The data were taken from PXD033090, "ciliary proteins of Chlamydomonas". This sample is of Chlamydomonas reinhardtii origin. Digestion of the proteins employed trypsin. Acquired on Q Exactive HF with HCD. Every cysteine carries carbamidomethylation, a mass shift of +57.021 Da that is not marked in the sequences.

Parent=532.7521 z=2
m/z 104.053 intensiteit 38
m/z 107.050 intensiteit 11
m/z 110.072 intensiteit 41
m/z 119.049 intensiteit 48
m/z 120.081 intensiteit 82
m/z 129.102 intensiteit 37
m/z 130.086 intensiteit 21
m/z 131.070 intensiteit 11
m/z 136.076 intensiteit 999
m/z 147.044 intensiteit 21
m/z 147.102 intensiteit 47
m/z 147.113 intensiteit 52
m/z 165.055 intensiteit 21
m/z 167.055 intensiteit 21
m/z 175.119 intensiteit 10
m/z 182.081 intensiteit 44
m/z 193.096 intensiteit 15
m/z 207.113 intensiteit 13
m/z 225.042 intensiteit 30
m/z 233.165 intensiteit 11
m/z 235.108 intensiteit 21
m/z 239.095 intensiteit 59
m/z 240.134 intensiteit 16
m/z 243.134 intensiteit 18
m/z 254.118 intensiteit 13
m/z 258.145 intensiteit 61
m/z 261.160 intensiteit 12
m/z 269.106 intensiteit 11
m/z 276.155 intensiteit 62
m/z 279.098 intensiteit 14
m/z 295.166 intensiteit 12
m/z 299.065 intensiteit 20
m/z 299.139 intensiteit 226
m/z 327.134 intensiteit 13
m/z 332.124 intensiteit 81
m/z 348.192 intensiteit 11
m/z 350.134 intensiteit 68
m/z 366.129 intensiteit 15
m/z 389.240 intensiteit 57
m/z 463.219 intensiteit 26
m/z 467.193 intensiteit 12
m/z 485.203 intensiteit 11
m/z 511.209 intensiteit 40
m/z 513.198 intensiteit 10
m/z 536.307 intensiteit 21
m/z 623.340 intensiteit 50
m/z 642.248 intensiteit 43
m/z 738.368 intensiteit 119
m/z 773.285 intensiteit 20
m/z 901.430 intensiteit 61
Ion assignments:
147.113	y1 +K
276.155	y2 +E
389.240	y3 +L
536.307	y4 +F
623.340	y5 +S
738.368	y6 +D
901.430	y7 +Y
327.134	b2 +YY
129.102	y1-H2O
130.086	y1-NH3
258.145	y2-H2O
299.139	a2
207.113	int SF-CO
233.165	int FL-CO
235.108	int SF
243.134	int LE
261.160	int FL
279.098	int YD
332.124	int DSF-H2O
348.192	int SFL
350.134	int DSF
366.129	int YDS
463.219	int DSFL
513.198	int YDSF
120.081	imm. F
136.076	imm. Y
Likeliest peptide: YYDSFLEK
Reliability: confident, 99%
Alternatives: none in contention
Modifications: none; Molecular formula: C51H69N9O16; Calculated monoisotopic mass: 1063.4862 Da; Precursor mass error: +3.2 ppm; Share of listed intensity explained: 78%; Measured neutral mass: 1063.490 Da; Order not fixed by the main ion series: none